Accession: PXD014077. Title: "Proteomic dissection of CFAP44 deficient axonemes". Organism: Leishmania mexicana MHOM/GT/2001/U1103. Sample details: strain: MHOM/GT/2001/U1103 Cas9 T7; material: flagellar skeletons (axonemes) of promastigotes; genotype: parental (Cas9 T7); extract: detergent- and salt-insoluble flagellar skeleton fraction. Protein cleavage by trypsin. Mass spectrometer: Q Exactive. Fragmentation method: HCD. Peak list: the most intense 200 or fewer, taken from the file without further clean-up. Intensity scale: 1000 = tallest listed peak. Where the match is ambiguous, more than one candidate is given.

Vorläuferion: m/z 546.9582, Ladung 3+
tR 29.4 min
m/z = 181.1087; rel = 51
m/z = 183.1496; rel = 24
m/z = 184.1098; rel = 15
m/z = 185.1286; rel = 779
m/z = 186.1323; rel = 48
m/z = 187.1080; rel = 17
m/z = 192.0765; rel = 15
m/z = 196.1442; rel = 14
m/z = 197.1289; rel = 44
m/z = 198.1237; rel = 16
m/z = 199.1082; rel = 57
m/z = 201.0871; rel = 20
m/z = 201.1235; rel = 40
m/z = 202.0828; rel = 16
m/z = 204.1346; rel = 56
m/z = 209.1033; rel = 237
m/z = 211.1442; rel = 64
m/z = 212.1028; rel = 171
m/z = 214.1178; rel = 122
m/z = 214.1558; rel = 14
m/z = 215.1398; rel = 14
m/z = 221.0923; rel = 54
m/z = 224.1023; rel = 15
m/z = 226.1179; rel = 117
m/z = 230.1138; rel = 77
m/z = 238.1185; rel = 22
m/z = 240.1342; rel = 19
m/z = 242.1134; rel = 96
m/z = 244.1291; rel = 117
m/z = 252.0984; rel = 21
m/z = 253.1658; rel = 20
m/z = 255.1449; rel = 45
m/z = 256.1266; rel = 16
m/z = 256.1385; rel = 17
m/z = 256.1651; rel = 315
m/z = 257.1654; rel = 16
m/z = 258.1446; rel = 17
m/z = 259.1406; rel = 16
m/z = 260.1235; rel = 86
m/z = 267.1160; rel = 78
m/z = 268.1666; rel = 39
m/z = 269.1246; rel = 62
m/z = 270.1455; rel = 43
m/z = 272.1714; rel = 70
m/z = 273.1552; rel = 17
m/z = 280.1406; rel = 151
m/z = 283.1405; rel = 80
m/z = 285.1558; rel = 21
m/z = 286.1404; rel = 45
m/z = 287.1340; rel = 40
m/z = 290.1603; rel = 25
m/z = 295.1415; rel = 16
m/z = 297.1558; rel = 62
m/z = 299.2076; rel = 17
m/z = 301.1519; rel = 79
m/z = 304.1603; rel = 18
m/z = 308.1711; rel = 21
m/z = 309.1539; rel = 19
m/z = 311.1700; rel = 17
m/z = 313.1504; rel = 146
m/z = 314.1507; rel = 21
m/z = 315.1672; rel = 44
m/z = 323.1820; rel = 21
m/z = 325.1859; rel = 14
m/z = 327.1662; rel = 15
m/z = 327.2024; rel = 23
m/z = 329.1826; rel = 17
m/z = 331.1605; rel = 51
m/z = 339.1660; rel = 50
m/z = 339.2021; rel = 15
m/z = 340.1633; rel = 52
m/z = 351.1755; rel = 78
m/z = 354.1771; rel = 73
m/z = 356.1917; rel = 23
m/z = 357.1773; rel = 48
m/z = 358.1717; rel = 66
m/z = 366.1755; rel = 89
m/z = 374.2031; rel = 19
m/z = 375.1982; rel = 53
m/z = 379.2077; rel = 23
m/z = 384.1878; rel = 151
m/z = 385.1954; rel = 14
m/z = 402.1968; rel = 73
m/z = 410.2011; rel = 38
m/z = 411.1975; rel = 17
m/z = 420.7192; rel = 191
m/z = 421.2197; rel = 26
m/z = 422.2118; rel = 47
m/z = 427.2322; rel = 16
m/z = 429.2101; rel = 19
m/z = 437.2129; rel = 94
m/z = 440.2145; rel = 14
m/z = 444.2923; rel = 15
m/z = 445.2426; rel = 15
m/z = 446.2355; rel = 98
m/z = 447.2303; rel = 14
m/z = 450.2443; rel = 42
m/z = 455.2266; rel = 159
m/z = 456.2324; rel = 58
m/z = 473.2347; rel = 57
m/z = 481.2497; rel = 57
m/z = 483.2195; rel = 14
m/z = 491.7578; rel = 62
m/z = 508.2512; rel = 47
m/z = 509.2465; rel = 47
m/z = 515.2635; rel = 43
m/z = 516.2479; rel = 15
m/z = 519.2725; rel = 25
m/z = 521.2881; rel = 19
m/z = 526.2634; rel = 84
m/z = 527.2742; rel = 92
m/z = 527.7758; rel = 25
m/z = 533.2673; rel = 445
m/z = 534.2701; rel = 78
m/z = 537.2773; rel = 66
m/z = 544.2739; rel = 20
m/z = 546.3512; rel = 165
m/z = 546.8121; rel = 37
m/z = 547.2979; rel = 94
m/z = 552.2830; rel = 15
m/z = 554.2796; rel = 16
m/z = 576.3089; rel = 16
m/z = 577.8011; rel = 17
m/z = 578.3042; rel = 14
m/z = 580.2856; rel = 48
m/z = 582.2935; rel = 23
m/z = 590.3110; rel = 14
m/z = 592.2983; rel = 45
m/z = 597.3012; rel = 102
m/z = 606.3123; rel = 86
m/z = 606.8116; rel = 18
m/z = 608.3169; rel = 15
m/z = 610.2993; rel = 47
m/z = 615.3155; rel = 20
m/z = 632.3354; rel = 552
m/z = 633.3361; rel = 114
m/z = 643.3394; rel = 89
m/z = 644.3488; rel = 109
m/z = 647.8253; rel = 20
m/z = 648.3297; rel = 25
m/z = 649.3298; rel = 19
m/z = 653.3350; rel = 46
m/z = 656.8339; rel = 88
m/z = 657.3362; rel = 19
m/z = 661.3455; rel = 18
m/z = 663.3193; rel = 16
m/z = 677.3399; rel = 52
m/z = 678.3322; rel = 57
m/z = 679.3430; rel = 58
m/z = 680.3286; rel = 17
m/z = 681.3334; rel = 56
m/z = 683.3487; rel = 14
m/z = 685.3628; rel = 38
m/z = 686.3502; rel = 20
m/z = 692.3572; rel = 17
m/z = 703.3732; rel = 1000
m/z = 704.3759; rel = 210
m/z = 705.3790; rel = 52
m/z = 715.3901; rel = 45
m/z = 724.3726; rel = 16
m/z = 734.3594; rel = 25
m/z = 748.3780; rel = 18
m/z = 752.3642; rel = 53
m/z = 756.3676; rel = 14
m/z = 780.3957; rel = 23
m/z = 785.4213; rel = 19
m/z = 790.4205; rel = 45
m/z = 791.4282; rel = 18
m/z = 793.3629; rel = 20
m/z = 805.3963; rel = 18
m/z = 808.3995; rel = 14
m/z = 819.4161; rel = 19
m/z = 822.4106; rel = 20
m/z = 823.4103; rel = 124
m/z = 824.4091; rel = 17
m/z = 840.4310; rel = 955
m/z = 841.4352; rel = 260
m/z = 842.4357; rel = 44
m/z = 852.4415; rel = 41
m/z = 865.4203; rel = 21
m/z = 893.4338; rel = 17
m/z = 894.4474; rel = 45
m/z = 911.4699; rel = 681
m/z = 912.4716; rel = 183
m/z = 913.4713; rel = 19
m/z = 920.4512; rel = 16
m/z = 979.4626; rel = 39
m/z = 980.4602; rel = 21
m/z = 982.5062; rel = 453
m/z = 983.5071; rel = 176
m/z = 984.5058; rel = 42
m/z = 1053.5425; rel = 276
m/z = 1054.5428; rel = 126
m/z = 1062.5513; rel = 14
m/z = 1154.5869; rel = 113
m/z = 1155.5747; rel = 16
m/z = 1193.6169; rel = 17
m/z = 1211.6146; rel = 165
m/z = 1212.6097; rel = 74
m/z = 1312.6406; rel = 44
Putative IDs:
- LAAATGTAAAHAVSAAER - 99%
Modified residues: none
Molecular formula: C68H115N23O24
Monoisotopic mass: 1637.8485 Da
Bond coverage: 15 of 17
Protein match: Uncharacterized protein (LMXM_33_1360, E9B4W0)
Neutral mass: 1637.853 Da
Marked peaks: 181.11 (int AH-CO); 185.13 (b2); 186.13 (b2 13C); 187.11 (int VS); 201.09 (int AE); 209.10 (int AH); 212.10 (int ATG-H2O); 214.12 (int AAA); 226.12 (int AAT-H2O); 230.11 (int ATG); 240.13 (int AVS-H2O); 242.11 (int TGT-H2O); 244.13 (int AAT); 256.17 (b3); 258.14 (int AVS); 260.12 (int TGT); 280.14 (int AAH); 287.13 (y2-NH3); 299.21 (a4); 301.15 (int AATG); 304.16 (y2); 308.17 (int HAV); 315.17 (int AAAT); 327.20 (b4); 329.18 (int AVSA); 331.16 (int ATGT); 351.18 (int AAAH); 358.17 (y3-NH3); 375.20 (y3); 379.21 (int AHAV); 420.72 (y8^2); 421.22 (y8^2 13C); 429.21 (y4-NH3); 446.24 (y4); 447.23 (y9-H2O^2); 491.76 (y10^2); 527.27 (y11^2); 527.78 (y11^2 13C); 533.27 (y5); 534.27 (y5 13C); 577.80 (y12^2); 578.30 (y12^2 13C); 597.30 (y13-H2O^2); 606.31 (y13^2); 606.81 (y13^2 13C); 615.32 (y6-NH3); 632.34 (y6); 633.34 (y6 13C); 647.83 (y14-H2O^2); 648.33 (y14-H2O^2 13C); 656.83 (y14^2); 657.34 (y14^2 13C); 683.35 (y15-H2O^2); 685.36 (y7-H2O); 686.35 (y7-NH3); 692.36 (y15^2); 703.37 (y7); 704.38 (y7 13C); 705.38 (y7 13C2); 823.41 (y8-NH3); 824.41 (y8-NH3 13C); 840.43 (y8); 841.44 (y8 13C); 842.44 (y8 13C2); 894.45 (y9-NH3); 911.47 (y9); 912.47 (y9 13C); 913.47 (y9 13C2); 982.51 (y10); 983.51 (y10 13C); 984.51 (y10 13C2); 1053.54 (y11); 1054.54 (y11 13C); 1154.59 (y12); 1193.62 (b14); 1211.61 (y13); 1212.61 (y13 13C)